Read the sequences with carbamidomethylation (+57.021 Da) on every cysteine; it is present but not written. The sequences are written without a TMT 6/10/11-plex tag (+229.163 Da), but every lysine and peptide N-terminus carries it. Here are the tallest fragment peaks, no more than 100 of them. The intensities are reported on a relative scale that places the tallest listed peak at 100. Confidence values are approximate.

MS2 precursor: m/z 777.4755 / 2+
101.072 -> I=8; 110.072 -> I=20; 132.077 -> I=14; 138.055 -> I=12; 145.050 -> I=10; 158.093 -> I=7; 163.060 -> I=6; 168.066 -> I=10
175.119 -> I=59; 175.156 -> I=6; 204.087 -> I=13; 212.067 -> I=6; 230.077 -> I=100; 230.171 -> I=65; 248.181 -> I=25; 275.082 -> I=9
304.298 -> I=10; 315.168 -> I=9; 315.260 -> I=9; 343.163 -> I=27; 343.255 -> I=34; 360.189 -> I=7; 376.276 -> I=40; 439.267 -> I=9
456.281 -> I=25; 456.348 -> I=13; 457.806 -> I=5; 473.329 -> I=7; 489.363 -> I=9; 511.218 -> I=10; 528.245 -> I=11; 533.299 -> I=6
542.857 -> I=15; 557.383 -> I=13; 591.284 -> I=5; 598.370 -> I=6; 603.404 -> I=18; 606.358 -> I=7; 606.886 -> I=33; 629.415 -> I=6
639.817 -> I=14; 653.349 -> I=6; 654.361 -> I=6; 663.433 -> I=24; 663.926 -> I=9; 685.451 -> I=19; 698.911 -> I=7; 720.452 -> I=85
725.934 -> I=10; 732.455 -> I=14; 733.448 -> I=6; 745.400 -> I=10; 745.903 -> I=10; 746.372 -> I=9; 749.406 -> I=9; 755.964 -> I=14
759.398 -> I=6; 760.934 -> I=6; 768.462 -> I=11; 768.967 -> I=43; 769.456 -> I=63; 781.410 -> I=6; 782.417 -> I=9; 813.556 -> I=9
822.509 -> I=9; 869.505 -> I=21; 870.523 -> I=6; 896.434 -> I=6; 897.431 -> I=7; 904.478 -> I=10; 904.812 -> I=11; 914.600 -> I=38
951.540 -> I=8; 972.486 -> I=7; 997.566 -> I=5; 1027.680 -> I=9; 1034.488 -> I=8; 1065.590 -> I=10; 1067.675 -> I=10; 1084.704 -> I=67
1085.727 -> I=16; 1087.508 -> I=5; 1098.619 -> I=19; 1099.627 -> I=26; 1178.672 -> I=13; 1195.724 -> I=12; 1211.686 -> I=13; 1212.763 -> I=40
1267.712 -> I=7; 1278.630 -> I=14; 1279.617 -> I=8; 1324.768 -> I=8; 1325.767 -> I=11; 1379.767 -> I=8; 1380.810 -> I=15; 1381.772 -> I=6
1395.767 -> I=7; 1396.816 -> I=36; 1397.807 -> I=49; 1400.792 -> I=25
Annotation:
mz,ion
101.072,Imm-Q
110.072,Imm-H
230.171,whole tag
315.260,a1
343.255,b1
376.276,y1
489.363,y2
533.299,b7^2
557.383,b3
603.404,y3
606.358,y8^2
685.451,b4
732.455,y4
768.462,p-18^2
768.967,p-17^2
822.509,b5
869.505,y5
951.540,b6
997.566,y6
1065.590,b7
1098.619,y7
1099.627,y7 13C
1178.672,b8
1211.686,y8
First choice: LLTQHENIK
Probability correct: 99%
Modified residues: only the fixed ones
Chemical formula: C64[13C]8H122N16[15N]2O19
Precursor mass error: +1.4 ppm
Explained intensity: 26%
Cleavages seen: 8 of 8
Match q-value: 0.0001
Species: Rattus norvegicus
Observed mass: 1552.936 Da
Order not fixed by the main ion series: none

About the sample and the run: Organism(s): Rattus norvegicus. Sample details: material: adenohypophysis; multiplexed conditions: negative control and GnRH (gonadorelin) treated. The proteins were cleaved with trypsin. Spectra were recorded on Q Exactive HF using HCD fragmentation.